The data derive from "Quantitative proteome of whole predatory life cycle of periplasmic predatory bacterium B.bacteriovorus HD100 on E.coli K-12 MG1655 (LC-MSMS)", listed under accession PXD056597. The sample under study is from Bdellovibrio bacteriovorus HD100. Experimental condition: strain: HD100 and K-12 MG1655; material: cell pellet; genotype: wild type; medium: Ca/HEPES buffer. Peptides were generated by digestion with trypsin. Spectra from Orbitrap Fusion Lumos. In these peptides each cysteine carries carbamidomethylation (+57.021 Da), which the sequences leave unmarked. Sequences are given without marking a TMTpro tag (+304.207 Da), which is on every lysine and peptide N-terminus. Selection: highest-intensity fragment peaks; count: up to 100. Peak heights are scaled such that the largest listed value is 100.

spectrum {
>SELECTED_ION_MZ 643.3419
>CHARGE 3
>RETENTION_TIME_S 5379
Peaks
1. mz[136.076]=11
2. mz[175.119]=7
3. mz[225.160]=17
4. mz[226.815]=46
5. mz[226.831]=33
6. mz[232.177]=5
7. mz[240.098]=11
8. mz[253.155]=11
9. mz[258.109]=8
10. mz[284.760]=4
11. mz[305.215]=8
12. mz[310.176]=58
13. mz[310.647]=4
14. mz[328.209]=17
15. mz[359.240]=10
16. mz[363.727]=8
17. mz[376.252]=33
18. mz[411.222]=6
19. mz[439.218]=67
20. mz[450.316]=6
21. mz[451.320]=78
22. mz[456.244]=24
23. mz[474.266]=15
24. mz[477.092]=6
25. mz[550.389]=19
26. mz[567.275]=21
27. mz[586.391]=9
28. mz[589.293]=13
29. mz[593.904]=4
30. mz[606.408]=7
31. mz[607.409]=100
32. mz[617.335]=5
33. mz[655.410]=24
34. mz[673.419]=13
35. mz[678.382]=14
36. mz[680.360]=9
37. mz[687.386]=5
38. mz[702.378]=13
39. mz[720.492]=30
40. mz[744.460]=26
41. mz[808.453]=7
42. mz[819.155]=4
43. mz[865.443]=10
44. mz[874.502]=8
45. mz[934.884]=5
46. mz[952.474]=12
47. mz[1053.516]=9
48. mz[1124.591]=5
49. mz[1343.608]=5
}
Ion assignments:
136.08,Y immonium
175.12,y1
305.22,cleaved tag
359.24,y3
376.25,b1
474.27,y4
586.39,b3
589.29,y5
655.41,b4-18
673.42,b4
702.38,y6
744.46,b5
865.44,y7
952.47,y8
1053.52,y9
Matches:
#1 APISAMTSYIDDALR (prob. 99%)
Theoretical neutral mass: 1927.0046 Da; Precursor error: -0.4 ppm; Matched intensity: 24%; Neutral mass: 1927.004 Da